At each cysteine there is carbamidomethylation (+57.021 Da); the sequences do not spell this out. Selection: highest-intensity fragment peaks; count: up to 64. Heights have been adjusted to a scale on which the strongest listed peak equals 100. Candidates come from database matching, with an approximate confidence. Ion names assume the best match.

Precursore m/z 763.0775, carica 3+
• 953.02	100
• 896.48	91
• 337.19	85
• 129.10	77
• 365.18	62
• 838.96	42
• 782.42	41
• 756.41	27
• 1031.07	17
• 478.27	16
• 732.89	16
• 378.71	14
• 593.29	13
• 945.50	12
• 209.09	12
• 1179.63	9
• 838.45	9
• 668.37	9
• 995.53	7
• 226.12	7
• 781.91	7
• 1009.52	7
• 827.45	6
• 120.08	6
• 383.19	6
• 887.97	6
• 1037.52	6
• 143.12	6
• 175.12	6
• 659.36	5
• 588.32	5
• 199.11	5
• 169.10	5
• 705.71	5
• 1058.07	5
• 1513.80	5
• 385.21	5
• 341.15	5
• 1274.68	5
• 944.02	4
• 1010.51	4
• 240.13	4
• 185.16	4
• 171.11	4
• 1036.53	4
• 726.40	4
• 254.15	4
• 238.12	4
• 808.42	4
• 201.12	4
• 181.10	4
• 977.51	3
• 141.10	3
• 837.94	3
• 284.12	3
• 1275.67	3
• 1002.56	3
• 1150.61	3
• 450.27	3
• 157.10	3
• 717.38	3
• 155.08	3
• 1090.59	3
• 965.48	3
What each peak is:
175.12: y(1) +R
588.32: y(5)
659.36: y(6) +A
756.41: y(7) +P
378.71: y(7)^2
827.45: y(8) +A
995.53: y(10) +PA
1179.63: y(12) +PS
668.37: y(13)^2 +R
732.89: y(14)^2 +E
782.42: y(15)^2 +V
838.96: y(16)^2 +I
896.48: y(17)^2 +D
953.02: y(18)^2 +L
1002.56: y(19)^2 +V
1031.07: y(20)^2 +G
284.12: b(3) +EPG
383.19: b(4) +V
887.97: y(17)-17^2
944.02: y(18)-18^2
209.09: b(2)-18
365.18: b(4)-18
478.27: b(5)-18
593.29: b(6)-18
1090.59: b(10)-18
1274.68: b(12)-18
1275.67: b(12)-17
1513.80: b(15)-18
199.11: a(2)
129.10: int(GV-28)
141.10: int(PA-28)
155.08: int(PG)
157.10: int(GV)
169.10: int(PA)
240.13: int(PAA)
254.15: int(PGV)
337.19: int(PAAP)
385.21: int(GVLD)
Candidate: EPGVLDIVERPSPAAPAAGWVR (prob. 99%)
Elemental formula: C103H163N29O30 | Error: -0.6 ppm | Explained intensity: 85% | Measured neutral mass: 2286.211 Da

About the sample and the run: FASP (pure cultures, matrix 1) or S-Trap (matrices 2, 3) lysis and tryptic digestion, C18 desalting; peptides mixed at defined ratios; 1 µg on 75 cm C18 nanoLC, 140 min gradient, Orbitrap Exploris 480 DDA top15. Proteins were digested with trypsin. Spectra were acquired by HCD fragmentation; the instrument was Orbitrap Exploris 480.